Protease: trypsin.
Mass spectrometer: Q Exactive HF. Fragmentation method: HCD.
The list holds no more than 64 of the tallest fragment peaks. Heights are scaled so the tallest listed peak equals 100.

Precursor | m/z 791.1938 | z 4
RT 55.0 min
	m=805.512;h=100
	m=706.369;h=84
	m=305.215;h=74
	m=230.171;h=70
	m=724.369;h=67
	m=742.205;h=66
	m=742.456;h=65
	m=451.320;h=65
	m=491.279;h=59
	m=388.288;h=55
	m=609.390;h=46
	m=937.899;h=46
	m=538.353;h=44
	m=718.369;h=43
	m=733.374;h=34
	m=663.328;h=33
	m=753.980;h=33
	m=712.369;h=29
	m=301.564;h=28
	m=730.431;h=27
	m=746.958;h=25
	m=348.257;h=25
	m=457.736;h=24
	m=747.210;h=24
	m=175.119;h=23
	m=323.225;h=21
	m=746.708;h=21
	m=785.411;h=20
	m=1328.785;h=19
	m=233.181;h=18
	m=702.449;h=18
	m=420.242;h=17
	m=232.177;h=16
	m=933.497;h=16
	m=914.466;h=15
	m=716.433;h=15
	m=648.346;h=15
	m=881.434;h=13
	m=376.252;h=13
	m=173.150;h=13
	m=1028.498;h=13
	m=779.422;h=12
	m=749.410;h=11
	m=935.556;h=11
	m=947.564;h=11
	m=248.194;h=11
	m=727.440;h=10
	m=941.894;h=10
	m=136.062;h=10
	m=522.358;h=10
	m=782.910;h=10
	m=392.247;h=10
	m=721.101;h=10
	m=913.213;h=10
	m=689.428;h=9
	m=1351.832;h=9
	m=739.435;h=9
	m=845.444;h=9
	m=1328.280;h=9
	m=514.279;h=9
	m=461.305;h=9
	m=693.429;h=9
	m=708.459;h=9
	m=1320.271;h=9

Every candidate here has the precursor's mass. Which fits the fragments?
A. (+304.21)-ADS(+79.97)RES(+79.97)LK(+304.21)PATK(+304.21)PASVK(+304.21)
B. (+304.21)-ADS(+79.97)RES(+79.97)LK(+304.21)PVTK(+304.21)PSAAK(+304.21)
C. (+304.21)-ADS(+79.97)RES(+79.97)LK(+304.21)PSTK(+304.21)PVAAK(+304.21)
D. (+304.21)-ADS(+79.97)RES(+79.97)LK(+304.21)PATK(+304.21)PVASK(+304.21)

Final answer: D, (+304.21)-ADS(+79.97)RES(+79.97)LK(+304.21)PATK(+304.21)PVASK(+304.21). A count of matched b and y ions gives 6 for A, 5 for B, 5 for C and 8 for D.

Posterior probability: 0.90
Marked peaks:
y1	451.32
y2	538.35
y3	609.39
y4	708.46
y5	805.51
y9 2+	753.98
b1	376.25
b2	491.28
b5-H3PO4	845.44
b8-H3PO4 2+	779.42
a1	348.26
internal K(+304.21)PAT	702.45
cleaved tag	305.22